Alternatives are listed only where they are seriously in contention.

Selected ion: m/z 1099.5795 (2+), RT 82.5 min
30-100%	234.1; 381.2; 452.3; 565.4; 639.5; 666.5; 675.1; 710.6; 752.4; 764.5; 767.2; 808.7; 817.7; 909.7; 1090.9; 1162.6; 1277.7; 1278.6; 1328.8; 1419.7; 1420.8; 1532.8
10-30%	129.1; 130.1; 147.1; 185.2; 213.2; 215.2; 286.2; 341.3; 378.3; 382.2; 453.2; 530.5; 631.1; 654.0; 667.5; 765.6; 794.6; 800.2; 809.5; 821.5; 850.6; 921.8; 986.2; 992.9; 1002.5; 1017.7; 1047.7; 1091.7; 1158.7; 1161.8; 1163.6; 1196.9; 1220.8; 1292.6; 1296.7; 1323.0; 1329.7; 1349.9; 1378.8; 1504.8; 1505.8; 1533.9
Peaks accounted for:
y1	147.1
y2	234.1
y3	381.2
y4	452.3
y5	565.4
y6	666.5
y8	850.6
y15	1505.8
b4	530.5
b6	764.5
b7	821.5
b9	1047.7
b10	1162.6
b11	1277.7
b11^2	639.5
b12^2	675.1
b13	1419.7
b13^2	710.6
b14	1532.8
b14^2	767.2
b15^2	817.7
b17^2	909.7
y1-H2O	129.1
a14	1504.8
precursor-H2O^2	1090.9
y3 isotope	382.2
y4 isotope	453.2
y6 isotope	667.5
b6 isotope	765.6
b10 isotope	1163.6
b11 isotope	1278.6
b13 isotope	1420.8
b14 isotope	1533.9
Rank 1: ILFRYAGPEDDAAITLAFSK (99%)
PTMs: none
Chemical formula: C102H156N24O30
Precursor error: +1.1 ppm
Cleavages seen: 15 of 19
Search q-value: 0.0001
Stretches of unproven order: I1-R4, P8-E9

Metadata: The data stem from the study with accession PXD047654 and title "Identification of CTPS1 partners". The specimen is from Homo sapiens. Conditions of this sample: strain: HEK293T; material: cells; extract: GFP-Trap immunoprecipitate, on-bead tryptic digest. For digestion, trypsin was used. Acquisition details: instrument Orbitrap Fusion, fragmentation HCD. Fragment m/z values are accurate only to about 0.5.